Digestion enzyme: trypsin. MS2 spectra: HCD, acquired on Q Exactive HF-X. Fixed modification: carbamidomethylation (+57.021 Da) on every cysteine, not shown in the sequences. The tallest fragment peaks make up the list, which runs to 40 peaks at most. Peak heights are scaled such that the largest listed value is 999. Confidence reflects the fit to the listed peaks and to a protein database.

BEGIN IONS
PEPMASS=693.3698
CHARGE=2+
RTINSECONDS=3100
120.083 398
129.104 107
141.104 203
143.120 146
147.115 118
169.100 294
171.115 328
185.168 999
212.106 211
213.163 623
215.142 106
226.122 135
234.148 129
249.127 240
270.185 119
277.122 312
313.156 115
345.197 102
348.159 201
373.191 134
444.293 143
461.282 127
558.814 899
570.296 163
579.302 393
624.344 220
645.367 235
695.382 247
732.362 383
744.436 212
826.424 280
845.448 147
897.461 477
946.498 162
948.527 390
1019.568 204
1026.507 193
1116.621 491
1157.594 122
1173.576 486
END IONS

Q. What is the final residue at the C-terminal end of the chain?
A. K = lysine.

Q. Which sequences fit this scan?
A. IVFEAMAYQVSK (near certain)

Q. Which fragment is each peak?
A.
120.083	F immonium
129.104	y_1-H2O
147.115	y_1
185.168	a_2
213.163	b_2
234.148	y_2
348.159	internal FEA
461.282	y_4
624.344	y_5
695.382	y_6
826.424	y_7
897.461	y_8
1026.507	y_9
1173.576	y_10
Probable second peptide in the scan: GLVPAGFVSNPVTK [z=2] - b_2 171.115, b_3 270.185, y_6 645.367, y_7 744.436, y_9 948.527, y_10 1019.568, y_11 1116.621